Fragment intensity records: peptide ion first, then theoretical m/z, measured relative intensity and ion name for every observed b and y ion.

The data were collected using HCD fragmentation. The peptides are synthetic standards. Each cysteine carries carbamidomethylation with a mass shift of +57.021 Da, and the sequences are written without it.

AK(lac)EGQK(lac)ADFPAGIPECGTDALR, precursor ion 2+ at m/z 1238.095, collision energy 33
175.119:5141 y1
272.160:7548 b2
359.240:9999 y3
401.203:4958 b3
586.283:4170 b5
786.399:3366 b6
1119.532:1749 b9

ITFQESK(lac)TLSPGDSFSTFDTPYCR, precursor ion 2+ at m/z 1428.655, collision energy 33
175.119:8592 y1
215.139:5698 b2
490.266:7559 b4
619.309:9999 b5
706.341:4428 b6
906.457:4689 b7
1007.504:3540 b8
1552.637:4488 y13

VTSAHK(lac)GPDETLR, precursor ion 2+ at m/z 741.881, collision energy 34
175.119:1063 y1
201.123:503 b2
288.155:175 b3
288.203:223 y2
359.193:136 b4
365.690:28 y6++
377.198:71 b7++
389.251:697 y3
483.238:41 b9++
494.259:129 y8++
496.251:2026 b5
518.293:1950 y4
547.759:27 b10++
562.788:3374 y9++
598.307:845 y10++
633.320:351 y5
641.823:1273 y11++
654.825:26 b12++
692.347:1506 y12++
696.367:1763 b6
730.373:1885 y6
753.389:486 b7
787.394:9999 y7
965.469:421 b9
987.511:6723 y8
1094.511:195 b10
1124.569:2658 y9
1195.607:681 y10
1282.639:1179 y11
1308.643:112 b12
1383.686:184 y12

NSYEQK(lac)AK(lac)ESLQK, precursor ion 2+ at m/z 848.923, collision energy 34
147.113:2531 y1
202.082:4668 b2
275.171:2646 y2
365.146:5375 b3
388.255:1806 y3
475.287:6733 y4
494.188:1590 b4
604.330:4985 y5
622.247:756 b5
804.446:6318 y6
822.363:1017 b6
875.483:9999 y7
893.400:728 b7
1075.599:5771 y8
1203.658:3486 y9
1332.701:3747 y10
1495.764:1393 y11

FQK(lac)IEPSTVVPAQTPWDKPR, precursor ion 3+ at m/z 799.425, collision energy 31
175.119:1289 y1
272.172:2186 y2
276.134:2778 b2
295.171:38 b4++
399.716:238 y6++
400.267:2842 y3
408.219:91 b6++
450.240:348 y7++
476.250:5410 b3
515.294:305 y4
549.788:476 y9++
589.334:1561 b4
598.315:3632 y10++
601.327:48 b10++
647.849:667 y11++
697.383:202 y12++
718.377:1339 b5
798.426:2605 y6
799.925:3056 b14++
815.430:110 b6
839.949:2062 y15++
848.451:77 b15++
899.473:990 y7
902.462:21 b7
904.471:522 y16++
961.013:189 y17++
1003.509:255 b8
1027.532:599 y8
1061.071:173 y18++
1098.569:678 y9
1102.578:164 b9
1195.622:9999 y10
1201.646:238 b10
1294.690:1522 y11
1298.699:54 b11
1393.759:254 y12
1494.806:146 y13
1581.838:58 y14
1678.891:23 y15
1807.934:119 y16

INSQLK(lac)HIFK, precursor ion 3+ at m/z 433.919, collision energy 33
147.113:9999 y1
228.134:1151 b2
294.181:3886 y2
407.265:727 y3
443.225:629 b4
544.324:3098 y4
744.440:2522 y5
857.524:2556 y6

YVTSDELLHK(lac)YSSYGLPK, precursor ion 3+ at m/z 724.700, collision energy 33
147.113:4260 y1
263.139:198 b2
357.250:382 y3
364.187:420 b3
414.271:2046 y4
626.322:230 y10++
798.383:606 b13++
803.927:378 y13++
861.441:551 y14++
879.915:2057 b14++
908.425:9999 b15++
1005.015:4880 y17++
1013.494:2198 b17++

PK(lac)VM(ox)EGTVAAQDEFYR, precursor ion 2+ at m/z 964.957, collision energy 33
175.119:5900 y1
298.176:9999 b2
338.182:1107 y2
397.245:5715 b3
614.293:2520 y4
729.320:1211 y5
928.416:3080 y7
999.453:4134 y8
1001.497:6361 b9
1098.521:2732 y9
1199.569:1940 y10
1256.591:6601 y11
1385.633:4006 y12
1444.662:3341 b13

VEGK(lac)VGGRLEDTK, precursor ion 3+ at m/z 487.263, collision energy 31
147.113:2328 y1
182.097:15 y3++
229.118:3737 b2
248.160:9999 y2
350.187:97 b7++
363.187:695 y3
381.211:11 y6++
409.722:123 y7++
438.233:1149 y8++
486.256:696 b4
487.767:4189 y9++
492.230:123 y4
585.324:91 b5
587.825:504 y10++
605.314:216 y5
606.815:117 b11++
616.336:7460 y11++
642.346:107 b6
680.857:4594 y12++
761.415:91 y6
818.437:119 y7
855.468:17 b8
875.458:2257 y8
974.527:1266 y9
1212.622:13 b11